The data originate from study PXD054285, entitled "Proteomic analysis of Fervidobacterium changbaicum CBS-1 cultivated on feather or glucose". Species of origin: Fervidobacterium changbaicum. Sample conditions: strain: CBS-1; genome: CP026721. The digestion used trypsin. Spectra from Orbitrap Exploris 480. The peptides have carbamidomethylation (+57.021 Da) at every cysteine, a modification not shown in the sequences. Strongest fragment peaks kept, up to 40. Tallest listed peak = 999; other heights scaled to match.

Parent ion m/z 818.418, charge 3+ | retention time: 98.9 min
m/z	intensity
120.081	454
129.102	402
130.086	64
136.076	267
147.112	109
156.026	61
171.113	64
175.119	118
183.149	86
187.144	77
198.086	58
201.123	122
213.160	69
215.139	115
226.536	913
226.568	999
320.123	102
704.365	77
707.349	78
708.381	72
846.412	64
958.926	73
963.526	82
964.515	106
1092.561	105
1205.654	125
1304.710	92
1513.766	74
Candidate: DGFVM[Oxidation]GEGAGVLVLEAEEFAIKR
Est. probability: 0.90
Modifications: oxidation on M5 | Elemental formula: C109H173N27O35S | Cleavages seen: 6 of 22 | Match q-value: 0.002
Interpreted peaks: 120.081 = Imm-F; 175.119 = y1+; 320.123 = b3+; 963.526 = y8+; 1092.561 = y9+; 1205.654 = y10+; 1304.710 = y11+